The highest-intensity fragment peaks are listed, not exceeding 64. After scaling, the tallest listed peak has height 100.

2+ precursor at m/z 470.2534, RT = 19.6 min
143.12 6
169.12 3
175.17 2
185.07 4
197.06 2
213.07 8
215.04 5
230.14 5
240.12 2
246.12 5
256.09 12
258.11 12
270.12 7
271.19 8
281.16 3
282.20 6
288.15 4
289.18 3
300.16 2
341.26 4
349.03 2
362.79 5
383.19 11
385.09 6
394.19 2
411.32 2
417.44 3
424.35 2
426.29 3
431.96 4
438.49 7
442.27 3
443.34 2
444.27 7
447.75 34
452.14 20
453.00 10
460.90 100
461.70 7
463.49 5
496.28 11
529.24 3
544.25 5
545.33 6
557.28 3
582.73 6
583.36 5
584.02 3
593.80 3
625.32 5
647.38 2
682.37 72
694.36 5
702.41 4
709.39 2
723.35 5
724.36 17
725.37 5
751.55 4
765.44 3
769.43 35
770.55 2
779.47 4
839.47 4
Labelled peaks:
m/z 175.17: y1
m/z 246.12: y2
m/z 383.19: y3
m/z 496.28: y4
m/z 625.32: y5
m/z 682.37: y6
m/z 769.43: y7
m/z 258.11: b2
m/z 444.27: b4
m/z 557.28: b5
m/z 694.36: b6
m/z 765.44: b7
m/z 240.12: b2-H2O
m/z 426.29: b4-H2O
m/z 143.12: a1
m/z 230.14: a2
m/z 460.90: precursor-H2O++
m/z 770.55: y7 isotope
Peptide: (cam)-ISGEIHAR [75%]
Precursor neutral mass: 938.492 Da

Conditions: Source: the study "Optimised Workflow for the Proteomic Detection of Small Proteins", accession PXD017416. Sample source (organism): Bacillus subtilis subsp. subtilis str. 168. Sample conditions: strain: 168 trp+; material: cells; extract: trypsin digest; method: LTQ Orbitrap Elite, CID. The protein sample was treated with trypsin for digestion. Fragmentation was carried out by CID. Fragment tolerance: 0.5 m/z.